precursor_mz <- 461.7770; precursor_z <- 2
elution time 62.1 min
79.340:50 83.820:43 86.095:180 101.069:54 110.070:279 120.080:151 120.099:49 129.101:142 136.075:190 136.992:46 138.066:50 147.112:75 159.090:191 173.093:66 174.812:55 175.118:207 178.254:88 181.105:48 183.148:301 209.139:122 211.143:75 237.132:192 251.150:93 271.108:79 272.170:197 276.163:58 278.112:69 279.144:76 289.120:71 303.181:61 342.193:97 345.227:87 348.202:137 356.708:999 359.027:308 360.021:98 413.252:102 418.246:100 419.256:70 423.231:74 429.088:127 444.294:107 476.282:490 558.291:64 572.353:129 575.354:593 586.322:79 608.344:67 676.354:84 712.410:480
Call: PLHVSLTR, 99%
Explained intensity: 56%
Backbone bonds with an ion: 6 of 7
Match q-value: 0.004
Measured neutral mass: 921.539 Da
Fragment assignments:
y6^2: 356.708
y5: 575.354
y4: 476.282
y6: 712.410
a2: 183.148
immonium H: 110.070
y1: 175.118
int HV: 237.132
immonium L/I: 86.095
b3: 348.202
int HV-CO: 209.139
y7^2: 413.252
int LH: 251.150
b2: 211.143
y2: 276.163

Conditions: Cleavage enzyme: trypsin. Acquired with HCD fragmentation.